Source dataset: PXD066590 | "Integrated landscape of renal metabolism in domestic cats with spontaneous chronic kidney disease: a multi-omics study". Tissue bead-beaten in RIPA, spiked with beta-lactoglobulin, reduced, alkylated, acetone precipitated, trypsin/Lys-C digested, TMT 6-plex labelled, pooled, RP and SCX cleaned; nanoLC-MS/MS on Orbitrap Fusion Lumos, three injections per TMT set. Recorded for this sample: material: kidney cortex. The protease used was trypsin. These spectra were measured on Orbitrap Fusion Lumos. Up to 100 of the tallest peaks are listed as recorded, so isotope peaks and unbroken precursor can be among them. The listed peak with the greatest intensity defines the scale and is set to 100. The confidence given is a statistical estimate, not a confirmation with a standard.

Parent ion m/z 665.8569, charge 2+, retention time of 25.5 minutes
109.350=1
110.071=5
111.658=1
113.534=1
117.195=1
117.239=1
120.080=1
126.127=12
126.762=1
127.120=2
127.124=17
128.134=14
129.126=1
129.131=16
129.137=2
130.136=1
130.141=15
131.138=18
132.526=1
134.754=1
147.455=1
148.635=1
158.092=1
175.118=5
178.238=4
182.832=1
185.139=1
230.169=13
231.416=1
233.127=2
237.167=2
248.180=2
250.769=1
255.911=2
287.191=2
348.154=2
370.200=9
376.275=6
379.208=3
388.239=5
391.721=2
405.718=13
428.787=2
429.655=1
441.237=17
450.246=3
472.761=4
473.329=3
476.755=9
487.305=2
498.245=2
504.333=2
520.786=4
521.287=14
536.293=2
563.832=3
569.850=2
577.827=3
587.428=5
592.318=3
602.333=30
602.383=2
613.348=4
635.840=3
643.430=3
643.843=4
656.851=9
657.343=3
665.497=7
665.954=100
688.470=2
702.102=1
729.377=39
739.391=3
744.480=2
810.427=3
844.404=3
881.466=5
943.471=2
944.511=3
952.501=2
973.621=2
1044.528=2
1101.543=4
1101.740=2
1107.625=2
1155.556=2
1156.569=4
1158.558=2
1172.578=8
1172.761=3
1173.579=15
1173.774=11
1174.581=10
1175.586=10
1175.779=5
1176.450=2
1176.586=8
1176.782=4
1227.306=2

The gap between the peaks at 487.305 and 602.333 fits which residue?
The gap equals 115.028 and corresponds to aspartate (D), which has a residue mass of 115.027.

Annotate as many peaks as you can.
175.118 = y1 +R | 379.208 = y3 +FG | 450.246 = y4 +A | 521.287 = y5 +A | 592.318 = y6 +A | 729.377 = y7 +H | 844.404 = y8 +D | 943.471 = y9 +V | 1044.528 = y10 +T | 287.191 = b1 +[+229.1629]-G | 388.239 = b2 +T | 487.305 = b3 +V | 602.333 = b4 +D | 739.391 = b5 +H | 370.200 = b5(2+) | 810.427 = b6 +A | 405.718 = b6(2+) | 881.466 = b7 +A | 441.237 = b7(2+) | 952.501 = b8 +A | 476.755 = b8(2+) | 158.092 = y1-NH3 | 656.851 = precursor-H2O(2+) | 657.343 = precursor-NH3(2+) | 110.071 = imm H | 120.080 = imm F | 230.169 = whole tag | 126.127 = reporter ion | 127.120 = reporter ion | 127.124 = reporter ion | 128.134 = reporter ion | 129.126 = reporter ion | 129.131 = reporter ion | 129.137 = reporter ion | 130.136 = reporter ion | 130.141 = reporter ion | 131.138 = reporter ion

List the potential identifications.
- [+229.1629]-GTVDHAAAFGR: confident

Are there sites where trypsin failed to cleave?
None.